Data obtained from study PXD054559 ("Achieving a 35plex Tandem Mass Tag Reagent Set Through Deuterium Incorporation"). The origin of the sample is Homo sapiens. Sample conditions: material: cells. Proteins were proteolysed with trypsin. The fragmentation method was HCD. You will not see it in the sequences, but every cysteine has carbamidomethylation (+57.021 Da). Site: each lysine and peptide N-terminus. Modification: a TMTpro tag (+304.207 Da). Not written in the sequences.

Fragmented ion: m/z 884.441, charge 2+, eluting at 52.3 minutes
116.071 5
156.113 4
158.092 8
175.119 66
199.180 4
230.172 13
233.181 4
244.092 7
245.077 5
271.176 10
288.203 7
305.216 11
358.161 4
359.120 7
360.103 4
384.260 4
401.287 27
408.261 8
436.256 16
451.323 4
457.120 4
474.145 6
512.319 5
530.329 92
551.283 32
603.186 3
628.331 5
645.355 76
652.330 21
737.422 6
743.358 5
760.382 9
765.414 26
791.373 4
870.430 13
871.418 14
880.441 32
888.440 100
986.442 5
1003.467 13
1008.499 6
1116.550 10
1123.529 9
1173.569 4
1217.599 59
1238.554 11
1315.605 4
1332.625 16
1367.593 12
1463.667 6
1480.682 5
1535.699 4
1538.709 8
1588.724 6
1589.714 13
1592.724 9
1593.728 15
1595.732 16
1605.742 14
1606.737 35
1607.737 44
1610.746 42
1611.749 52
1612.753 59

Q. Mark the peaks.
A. 175.12 y1 +R; 288.20 y2 +I; 401.29 y3 +L; 530.33 y4 +E; 645.36 y5 +D; 760.38 y6 +D; 888.44 y7 +Q; 1003.47 y8 +D; 1116.55 y9 +I; 1217.60 y10 +T; 1332.63 y11 +D; 436.26 b1 +M; 551.28 b2 +D; 652.33 b3 +T; 765.41 b4 +I; 880.44 b5 +D; 1008.50 b6 +Q; 1123.53 b7 +D; 1238.55 b8 +D; 1367.59 b9 +E; 1480.68 b10 +L; 158.09 y1-17; 271.18 y2-17; 384.26 y3-17; 512.32 y4-18; 628.33 y5-17; 743.36 y6-17; 870.43 y7-18; 871.42 y7-17; 986.44 y8-17; 1315.61 y11-17; 408.26 a1; 737.42 a4; 244.09 DQ internal; 245.08 DE internal; 358.16 DEL internal; 359.12 DQD internal; 360.10 DDE internal; 474.15 DQDD internal; 305.22 cleaved tag

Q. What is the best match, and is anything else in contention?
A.
#1 MDTIDQDDELIR: confident, 99%

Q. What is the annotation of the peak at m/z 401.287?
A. The annotation at m/z 401.287 is y3, which stands for the last 3 residues (LIR), charge 1+.

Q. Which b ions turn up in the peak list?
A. b1, b2, b3, b4, b5, b6, b7, b8, b9 and b10.

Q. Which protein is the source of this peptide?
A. Ubiquitin carboxyl-terminal hydrolase 9X (USP9X, Q93008), residues 1956 to 1967.

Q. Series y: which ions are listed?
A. y1, y2, y3, y4, y5, y6, y7, y8, y9, y10 and y11.